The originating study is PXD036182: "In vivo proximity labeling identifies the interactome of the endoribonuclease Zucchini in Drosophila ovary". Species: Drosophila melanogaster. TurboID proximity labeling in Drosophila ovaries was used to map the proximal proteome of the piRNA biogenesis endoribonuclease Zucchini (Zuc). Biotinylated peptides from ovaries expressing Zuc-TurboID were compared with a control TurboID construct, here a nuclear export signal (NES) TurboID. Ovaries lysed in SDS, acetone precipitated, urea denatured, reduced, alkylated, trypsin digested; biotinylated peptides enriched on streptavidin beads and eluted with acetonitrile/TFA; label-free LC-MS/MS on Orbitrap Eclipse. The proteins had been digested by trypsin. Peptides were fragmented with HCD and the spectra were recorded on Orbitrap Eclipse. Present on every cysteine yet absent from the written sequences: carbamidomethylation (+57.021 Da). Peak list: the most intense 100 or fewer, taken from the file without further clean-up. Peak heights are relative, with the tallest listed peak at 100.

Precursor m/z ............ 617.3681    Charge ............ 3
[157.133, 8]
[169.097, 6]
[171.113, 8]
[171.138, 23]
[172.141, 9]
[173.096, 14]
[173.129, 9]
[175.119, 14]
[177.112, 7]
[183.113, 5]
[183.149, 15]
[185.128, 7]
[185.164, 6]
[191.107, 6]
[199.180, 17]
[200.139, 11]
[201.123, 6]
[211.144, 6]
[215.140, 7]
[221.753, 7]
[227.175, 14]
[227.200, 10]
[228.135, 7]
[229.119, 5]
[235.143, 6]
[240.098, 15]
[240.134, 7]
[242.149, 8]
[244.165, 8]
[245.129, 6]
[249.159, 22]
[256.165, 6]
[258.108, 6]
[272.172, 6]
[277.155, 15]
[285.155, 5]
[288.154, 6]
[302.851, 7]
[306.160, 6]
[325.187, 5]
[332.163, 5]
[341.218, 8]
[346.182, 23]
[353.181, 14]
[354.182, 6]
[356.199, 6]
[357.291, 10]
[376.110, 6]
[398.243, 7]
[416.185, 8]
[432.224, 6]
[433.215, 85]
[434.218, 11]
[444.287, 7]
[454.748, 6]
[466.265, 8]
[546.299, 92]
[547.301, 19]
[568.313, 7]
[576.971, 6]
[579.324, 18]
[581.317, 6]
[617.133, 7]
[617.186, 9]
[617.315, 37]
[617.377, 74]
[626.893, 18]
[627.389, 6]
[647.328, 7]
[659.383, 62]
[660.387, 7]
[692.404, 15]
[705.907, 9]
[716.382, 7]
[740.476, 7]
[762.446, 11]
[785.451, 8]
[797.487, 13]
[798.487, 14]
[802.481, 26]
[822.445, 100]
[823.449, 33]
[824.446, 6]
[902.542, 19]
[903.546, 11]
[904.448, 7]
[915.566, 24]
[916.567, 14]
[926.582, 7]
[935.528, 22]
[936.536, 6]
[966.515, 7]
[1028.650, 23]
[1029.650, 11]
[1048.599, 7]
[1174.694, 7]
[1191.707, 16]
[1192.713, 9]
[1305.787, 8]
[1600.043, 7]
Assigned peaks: 822.45 y7, 546.30 y5, 433.22 y4, 659.38 y6, 823.45 y7 isotope, 802.48 b7, 915.57 b8, 346.18 y3, 1028.65 b9, 249.16 internal-LY-CO, 935.53 y8, 547.30 y5 isotope, 199.18 internal-LL-CO, 1191.71 b10, 277.16 internal-LY, 175.12 y1, 916.57 b8 isotope, 227.18 internal-LL, 434.22 y4 isotope, 200.14 internal-LN-CO, 1029.65 b9 isotope, 1192.71 b10 isotope, 173.13 internal-LS-CO, 171.11 internal-LG, 416.19 y4-NH3, 341.22 internal-LNL, 785.45 b7-NH3, 228.14 internal-LN, 660.39 y6 isotope, 1174.69 b10-NH3, 824.45 y7 2nd isotope, 936.54 y8 isotope, 201.12 internal-LS, 183.11 internal-LS-H2O, 285.16 internal-GLN
Leading candidate: YKLLGLNLLYLLSGNR
Match probability: 98%
Modifications: none | Elemental formula: C87H144N22O22 | Matched intensity: 54% | Precursor neutral mass: 1849.082 Da | Stretches of unproven order: Y1-N7, G14-N15